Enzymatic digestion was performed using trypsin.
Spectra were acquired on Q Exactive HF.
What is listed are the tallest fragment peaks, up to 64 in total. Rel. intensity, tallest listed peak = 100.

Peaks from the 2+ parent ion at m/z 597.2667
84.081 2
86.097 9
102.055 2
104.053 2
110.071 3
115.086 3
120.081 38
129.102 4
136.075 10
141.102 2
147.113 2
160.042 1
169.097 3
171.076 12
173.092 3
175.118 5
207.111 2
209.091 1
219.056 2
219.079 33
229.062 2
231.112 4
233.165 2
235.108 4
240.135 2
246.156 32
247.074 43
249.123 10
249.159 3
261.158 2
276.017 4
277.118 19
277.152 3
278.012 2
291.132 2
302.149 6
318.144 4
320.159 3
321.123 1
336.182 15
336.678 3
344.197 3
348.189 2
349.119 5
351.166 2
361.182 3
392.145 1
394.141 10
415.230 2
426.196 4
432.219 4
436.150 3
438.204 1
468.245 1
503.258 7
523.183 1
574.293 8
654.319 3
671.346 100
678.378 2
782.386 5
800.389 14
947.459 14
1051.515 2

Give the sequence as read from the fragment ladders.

The precursor appears at m/z 597.2667 with charge 2+; its neutral mass is 1192.519 Da.

Here is the y series, read from the C-terminus and starting from water plus a proton (19.018):
y1 175.118: +156.100 = R
y2 246.156: +71.038 = A
y3 361.182: +115.026 = D
y4 432.219: +71.037 = A
y5 503.258: +71.039 = A
y6 574.293: +71.035 = A
y7 671.346: +97.053 = P
y8 800.389: +129.043 = E
y9 947.459: +147.070 = F
Step from the final y ion to the whole peptide (MH+): 246.07 = a gap that could be D + M

The b ladder begins at 1.007 (a proton) and is read from the N-terminus:
b2 247.074: +246.067 = a gap that could be D + M
b3 394.141: +147.067 = F
b4 523.183: +129.042 = E

Combined: [246.067]FEPAAADAR. These steps give only the mass of each gap.

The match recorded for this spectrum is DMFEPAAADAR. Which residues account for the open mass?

246.067 Da is DM, whose residues add up to 246.067.
Peptide mass: 1192.518 Da (calculated).

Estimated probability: 99%
Peak assignments: 671.346 -> y7, 247.074 -> b2, 120.081 -> imm(F), 219.079 -> a2, 246.156 -> y2, 277.118 -> internal FE, 800.389 -> y8, 947.459 -> y9, 394.141 -> b3, 249.123 -> internal FE-CO, 574.293 -> y6, 503.258 -> y5, 175.118 -> y1, 426.196 -> internal PAAAD, 432.219 -> y4, 169.097 -> internal PA, 654.319 -> y7-NH3, 361.182 -> y3, 141.102 -> internal PA-CO, 102.055 -> imm(E), 104.053 -> imm(M), 240.135 -> internal PAA, 229.062 -> b2-H2O, 523.183 -> b4